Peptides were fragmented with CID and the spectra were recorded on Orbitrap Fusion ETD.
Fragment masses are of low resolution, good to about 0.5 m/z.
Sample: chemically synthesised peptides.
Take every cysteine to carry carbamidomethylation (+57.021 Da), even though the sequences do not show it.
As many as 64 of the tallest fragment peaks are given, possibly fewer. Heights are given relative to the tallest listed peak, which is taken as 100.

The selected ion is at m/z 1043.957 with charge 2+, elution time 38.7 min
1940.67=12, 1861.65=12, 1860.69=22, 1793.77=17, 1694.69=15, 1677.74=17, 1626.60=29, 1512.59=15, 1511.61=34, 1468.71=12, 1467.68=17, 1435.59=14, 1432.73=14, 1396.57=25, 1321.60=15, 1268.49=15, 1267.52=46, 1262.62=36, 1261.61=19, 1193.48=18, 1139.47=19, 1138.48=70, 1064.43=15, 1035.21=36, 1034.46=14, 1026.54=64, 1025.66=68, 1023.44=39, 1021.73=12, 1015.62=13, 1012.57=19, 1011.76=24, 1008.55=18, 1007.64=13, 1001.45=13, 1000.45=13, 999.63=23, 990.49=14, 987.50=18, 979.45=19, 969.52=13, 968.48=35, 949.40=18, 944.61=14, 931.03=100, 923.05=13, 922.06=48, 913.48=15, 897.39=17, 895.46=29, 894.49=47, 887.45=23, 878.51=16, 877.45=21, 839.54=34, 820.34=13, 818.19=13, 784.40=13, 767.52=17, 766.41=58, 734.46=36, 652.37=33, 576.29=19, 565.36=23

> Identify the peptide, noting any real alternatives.
IISFDDEEDEQNSGDVFK (0.99)

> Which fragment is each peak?
565.36: y5, 576.29: b5, 652.37: y6, 766.41: y7, 767.52: y7 13C, 820.34: b7, 877.45: y8-NH3, 887.45: y15++, 894.49: y8, 895.46: y8 13C, 931.03: y16++, 949.40: b8, 987.50: y17++, 1023.44: y9, 1035.21: parent-H2O++, 1064.43: b9, 1138.48: y10, 1139.47: y10 13C, 1193.48: b10, 1267.52: y11, 1268.49: y11 13C, 1321.60: b11, 1396.57: y12, 1435.59: b12, 1511.61: y13, 1512.59: y13 13C, 1626.60: y14, 1694.69: b15, 1793.77: b16, 1860.69: y16, 1861.65: y16 13C, 1940.67: b17

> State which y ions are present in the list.
y5, y6, y7, y8, y9, y10, y11, y12, y13, y14, y15, y16 and y17.

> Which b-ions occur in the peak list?
b5, b7, b8, b9, b10, b11, b12, b15, b16 and b17.

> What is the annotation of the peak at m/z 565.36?
That's y5 at m/z 565.36, in other words the last 5 residues (GDVFK), charge 1+.